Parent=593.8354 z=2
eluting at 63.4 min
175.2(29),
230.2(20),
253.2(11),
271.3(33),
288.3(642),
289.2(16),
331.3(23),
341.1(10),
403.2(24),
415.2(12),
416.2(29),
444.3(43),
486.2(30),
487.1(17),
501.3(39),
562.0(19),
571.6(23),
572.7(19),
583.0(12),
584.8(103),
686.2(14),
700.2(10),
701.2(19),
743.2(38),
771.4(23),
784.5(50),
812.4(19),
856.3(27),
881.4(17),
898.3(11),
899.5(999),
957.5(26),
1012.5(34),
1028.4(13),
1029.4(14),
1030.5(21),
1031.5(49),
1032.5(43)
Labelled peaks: y1 175.2 | y2 288.3 | y3 403.2 | y7 743.2 | y8 856.3 | b1 331.3 | b2 444.3 | b3 501.3 | b6 784.5 | b7 899.5 | b8 1012.5 | y2-NH3 271.3 | a2 416.2 | precursor-H2O++ 584.8
Candidate peptides:
  (+229.16)-TLGPGEDIR: 99%
PTMs: a TMT 6/10/11-plex tag on the N-terminus
Calculated monoisotopic mass: 1185.6556 Da
Intensity explained: 82%
Bond coverage: 6 of 8
From protein: U3 small nucleolar RNA-associated protein 15 (PAPYR_1865, A0ABQ8UVH2)
Location: 380-388
Taxon: Paratrimastix pyriformis

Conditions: The sample was prepared from Paratrimastix pyriformis. Sample details: material: cells; tmt channels: differential centrifugation subcellular fractions (LOPIT). Proteolysis: trypsin. The peptide ions were fragmented by CID; the mass spectrometer was Orbitrap Fusion. The fragment scans are low resolution (about ±0.5 m/z).